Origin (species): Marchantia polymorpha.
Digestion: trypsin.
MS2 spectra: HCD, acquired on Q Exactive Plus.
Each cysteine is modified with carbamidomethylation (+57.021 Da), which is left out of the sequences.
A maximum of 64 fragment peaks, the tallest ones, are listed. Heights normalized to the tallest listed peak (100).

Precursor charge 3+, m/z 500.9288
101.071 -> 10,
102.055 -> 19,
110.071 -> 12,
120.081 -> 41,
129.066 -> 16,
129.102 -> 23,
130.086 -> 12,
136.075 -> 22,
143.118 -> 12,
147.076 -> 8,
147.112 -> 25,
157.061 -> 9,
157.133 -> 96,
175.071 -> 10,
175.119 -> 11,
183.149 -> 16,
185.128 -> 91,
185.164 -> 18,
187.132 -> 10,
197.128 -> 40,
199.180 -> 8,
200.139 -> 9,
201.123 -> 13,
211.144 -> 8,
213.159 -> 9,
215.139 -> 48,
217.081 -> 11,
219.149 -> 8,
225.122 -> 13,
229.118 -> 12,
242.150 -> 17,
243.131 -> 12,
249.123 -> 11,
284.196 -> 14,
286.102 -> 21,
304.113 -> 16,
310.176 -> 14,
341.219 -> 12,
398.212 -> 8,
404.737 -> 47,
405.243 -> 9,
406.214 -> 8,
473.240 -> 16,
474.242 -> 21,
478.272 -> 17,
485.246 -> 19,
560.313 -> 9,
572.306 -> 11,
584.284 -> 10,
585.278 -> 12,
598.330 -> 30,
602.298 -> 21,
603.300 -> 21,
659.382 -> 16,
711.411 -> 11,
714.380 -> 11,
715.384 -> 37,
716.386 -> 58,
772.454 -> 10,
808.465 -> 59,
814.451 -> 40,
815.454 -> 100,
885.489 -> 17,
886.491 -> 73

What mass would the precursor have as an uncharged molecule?
1499.765 Da, the result of (m/z minus 1.00728) times 3.

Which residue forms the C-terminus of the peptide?
Lysine, symbol K.

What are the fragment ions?
y1 +K 147.112
y4 +HGG 398.212
y5 +S 485.246
y6 +I 598.330
y7 +I 711.411
y8 +P 808.465
y8++ 404.737
y9++ +F 478.272
b2 +EI 243.131
y1-H2O 129.102
y1-NH3 130.086
b2-H2O 225.122
a1 102.055
a2 215.139
int(SSE-H2O) 286.102
int(SSE) 304.113
imm H 110.071
imm F 120.081

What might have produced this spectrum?
1. EISSEFPIISHGGK | 99%

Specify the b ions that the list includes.
b2.

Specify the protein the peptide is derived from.
Uncharacterized protein (Mp_1g01130, A0AAF6AK76), residues 1373 to 1386; the same sequence is also encoded elsewhere (other genes: 1).

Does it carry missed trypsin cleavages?
There are none.